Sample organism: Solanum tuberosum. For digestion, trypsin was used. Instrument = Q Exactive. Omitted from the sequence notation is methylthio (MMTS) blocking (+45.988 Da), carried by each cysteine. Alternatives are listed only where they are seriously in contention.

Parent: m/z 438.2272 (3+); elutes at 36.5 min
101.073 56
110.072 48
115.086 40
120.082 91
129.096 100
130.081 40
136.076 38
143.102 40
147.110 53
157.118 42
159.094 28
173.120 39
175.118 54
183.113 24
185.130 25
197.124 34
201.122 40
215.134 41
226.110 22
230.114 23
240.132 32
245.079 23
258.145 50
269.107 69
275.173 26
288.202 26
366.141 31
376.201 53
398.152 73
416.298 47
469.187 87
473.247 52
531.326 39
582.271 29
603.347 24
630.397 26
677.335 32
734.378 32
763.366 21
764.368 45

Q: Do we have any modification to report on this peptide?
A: None to report.

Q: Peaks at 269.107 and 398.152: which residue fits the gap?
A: That is a gap of 129.045, so it matches glutamate (E) (residue mass 129.043).

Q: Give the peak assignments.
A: 147.110 -> y1, 275.173 -> y2, 603.347 -> y5, 269.107 -> b2, 398.152 -> b3, 469.187 -> b4, 582.271 -> b5, 258.145 -> y2-NH3, 110.072 -> imm(H)

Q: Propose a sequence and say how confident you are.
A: MHEAIQNLTQK - 99%

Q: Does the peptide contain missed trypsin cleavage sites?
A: There are none.

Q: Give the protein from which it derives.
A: WIT1/2 N-terminal helical bundle domain-containing protein (KY290_032747, A0ABQ7UEK9), residues 1159 to 1169 (other genes whose proteins hold it: 1).

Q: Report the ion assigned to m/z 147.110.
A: The ion y1 accounts for m/z 147.110: the last residue (K), charge 1+.